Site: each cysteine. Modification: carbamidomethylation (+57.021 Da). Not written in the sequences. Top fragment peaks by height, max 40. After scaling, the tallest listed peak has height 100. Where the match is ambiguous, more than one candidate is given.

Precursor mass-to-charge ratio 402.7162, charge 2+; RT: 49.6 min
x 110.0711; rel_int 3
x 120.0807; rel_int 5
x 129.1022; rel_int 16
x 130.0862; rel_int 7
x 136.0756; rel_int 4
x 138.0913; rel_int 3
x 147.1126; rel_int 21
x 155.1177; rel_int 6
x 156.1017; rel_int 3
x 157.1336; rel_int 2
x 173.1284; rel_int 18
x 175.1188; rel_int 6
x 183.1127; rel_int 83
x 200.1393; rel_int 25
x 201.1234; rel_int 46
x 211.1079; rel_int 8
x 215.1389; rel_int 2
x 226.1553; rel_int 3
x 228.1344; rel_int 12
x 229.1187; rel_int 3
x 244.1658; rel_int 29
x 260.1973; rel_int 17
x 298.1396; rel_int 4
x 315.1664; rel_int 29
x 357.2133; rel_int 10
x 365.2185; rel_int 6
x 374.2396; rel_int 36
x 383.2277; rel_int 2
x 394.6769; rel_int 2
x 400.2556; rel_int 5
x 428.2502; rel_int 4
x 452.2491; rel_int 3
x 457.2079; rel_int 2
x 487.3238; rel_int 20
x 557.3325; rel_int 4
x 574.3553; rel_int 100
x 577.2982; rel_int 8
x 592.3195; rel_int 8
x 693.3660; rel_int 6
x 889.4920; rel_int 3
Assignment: NLAFDPK, 80%
Peak annotations: 120.0807 -> immonium F, 129.1022 -> y1-H2O, 130.0862 -> y1-NH3, 147.1126 -> y1, 200.1393 -> a2, 211.1079 -> b2-NH3, 226.1553 -> y2-H2O, 228.1344 -> b2, 244.1658 -> y2, 577.2982 -> y5

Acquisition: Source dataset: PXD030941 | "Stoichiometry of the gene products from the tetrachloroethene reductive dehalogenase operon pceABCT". Proteins were proteolysed with trypsin. Note that the instrument was Orbitrap Exploris 480.